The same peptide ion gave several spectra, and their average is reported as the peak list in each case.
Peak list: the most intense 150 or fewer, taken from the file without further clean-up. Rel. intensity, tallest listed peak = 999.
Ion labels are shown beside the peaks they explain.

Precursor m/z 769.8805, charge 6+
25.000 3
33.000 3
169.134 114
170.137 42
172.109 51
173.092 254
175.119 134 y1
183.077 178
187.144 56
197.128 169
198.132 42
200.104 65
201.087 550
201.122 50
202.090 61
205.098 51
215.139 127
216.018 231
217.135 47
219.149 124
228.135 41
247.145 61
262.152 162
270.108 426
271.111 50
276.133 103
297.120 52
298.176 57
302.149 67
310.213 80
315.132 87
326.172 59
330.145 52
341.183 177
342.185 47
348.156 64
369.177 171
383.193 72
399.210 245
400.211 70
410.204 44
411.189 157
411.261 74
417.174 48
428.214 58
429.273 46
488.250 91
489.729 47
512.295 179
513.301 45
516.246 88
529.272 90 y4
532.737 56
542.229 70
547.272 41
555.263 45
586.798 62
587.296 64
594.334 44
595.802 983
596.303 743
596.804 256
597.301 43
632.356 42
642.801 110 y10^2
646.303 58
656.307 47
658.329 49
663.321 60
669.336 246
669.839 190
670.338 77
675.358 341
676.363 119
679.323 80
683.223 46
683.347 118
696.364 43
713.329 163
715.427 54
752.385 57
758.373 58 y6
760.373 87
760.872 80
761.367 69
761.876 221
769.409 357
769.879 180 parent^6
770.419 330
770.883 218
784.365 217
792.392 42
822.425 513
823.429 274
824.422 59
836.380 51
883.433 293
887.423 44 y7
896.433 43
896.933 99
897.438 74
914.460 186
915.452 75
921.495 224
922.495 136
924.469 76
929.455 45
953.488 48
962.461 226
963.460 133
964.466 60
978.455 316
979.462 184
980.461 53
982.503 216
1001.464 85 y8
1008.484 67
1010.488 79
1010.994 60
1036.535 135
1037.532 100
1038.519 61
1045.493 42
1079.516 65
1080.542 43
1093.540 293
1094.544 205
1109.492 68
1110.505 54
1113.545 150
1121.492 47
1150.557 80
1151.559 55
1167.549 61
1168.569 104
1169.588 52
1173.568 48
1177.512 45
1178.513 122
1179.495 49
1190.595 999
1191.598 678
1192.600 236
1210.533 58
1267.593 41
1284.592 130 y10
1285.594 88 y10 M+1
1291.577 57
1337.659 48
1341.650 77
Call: E(pyro)QLTPEQRQLLEQMQADMRQQPTQLVEVPWNEQTPEQR (tentative)

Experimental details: The sample was taken from Escherichia coli. The fragments were produced by HCD.